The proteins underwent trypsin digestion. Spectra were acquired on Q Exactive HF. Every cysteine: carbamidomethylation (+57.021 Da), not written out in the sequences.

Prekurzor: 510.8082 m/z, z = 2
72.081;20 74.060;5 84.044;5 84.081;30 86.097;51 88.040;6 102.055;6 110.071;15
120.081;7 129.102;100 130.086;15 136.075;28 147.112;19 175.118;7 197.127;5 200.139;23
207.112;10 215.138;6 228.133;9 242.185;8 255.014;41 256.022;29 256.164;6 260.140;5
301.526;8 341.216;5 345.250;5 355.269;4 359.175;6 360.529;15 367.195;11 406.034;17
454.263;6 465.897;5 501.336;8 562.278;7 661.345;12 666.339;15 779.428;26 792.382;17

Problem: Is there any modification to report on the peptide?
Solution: The answer is no.

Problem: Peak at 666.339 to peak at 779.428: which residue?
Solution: The spacing of 113.089 matches leucine or isoleucine (L/I), whose residue mass is 113.084.

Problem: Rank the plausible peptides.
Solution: LKIGLEYGK
Certainty: secure
Close rivals: none

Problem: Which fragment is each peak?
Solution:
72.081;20 [?] 74.060;5 [?] 84.044;5 [Imm-E-H2O] 84.081;30 [Imm-K-NH3] 86.097;51 [Imm-L/I] 88.040;6 [?] 102.055;6 [Imm-E] 110.071;15 [?]
120.081;7 [?] 129.102;100 [y(1)-H2O] 130.086;15 [y(1)-NH3] 136.075;28 [Imm-Y] 147.112;19 [y(1)] 175.118;7 [?] 197.127;5 [?] 200.139;23 [?]
207.112;10 [?] 215.138;6 [?] 228.133;9 [?] 242.185;8 [b(2)] 255.014;41 [?] 256.022;29 [?] 256.164;6 [?] 260.140;5 [?]
301.526;8 [?] 341.216;5 [?] 345.250;5 [?] 355.269;4 [b(3)] 359.175;6 [?] 360.529;15 [?] 367.195;11 [y(3)] 406.034;17 [?]
454.263;6 [y(8)++] 465.897;5 [?] 501.336;8 [?] 562.278;7 [?] 661.345;12 [?] 666.339;15 [y(6)] 779.428;26 [y(7)] 792.382;17 [?]
Apparently also in the isolation window: NLMVQMQR/2 at m/z 510.26, with 175.118 [y(1)]; 228.133 [b(2)]; 359.175 [b(3)]; 562.278 [y(4)]; 661.345 [y(5)]; 792.382 [y(6)]